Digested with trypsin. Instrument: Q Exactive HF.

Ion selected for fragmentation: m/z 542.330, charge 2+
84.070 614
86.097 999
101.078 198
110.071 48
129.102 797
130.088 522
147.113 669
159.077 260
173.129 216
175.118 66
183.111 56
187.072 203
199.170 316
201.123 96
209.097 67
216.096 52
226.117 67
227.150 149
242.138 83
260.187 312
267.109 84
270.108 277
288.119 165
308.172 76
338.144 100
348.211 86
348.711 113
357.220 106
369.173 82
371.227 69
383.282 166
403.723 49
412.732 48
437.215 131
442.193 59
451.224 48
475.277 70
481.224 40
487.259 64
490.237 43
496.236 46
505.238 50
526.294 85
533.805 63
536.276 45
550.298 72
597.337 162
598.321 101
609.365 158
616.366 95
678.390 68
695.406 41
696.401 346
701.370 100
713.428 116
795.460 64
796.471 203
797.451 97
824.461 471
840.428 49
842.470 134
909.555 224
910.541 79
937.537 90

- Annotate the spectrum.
  86.097 [immonium L/I], 129.102 [y1-H2O], 130.088 [y1-NH3], 147.113 [y1], 348.711 [b6(2+)], 371.227 [y3-NH3], 383.282 [b3], 403.723 [b7-H2O(2+)], 412.732 [b7(2+)], 442.193 [PESQ internal], 609.365 [b5], 678.390 [b6-H2O], 696.401 [b6], 701.370 [y6], 824.461 [b7], 937.537 [b8]

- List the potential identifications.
  LIRPESQIK, fairly high, 95%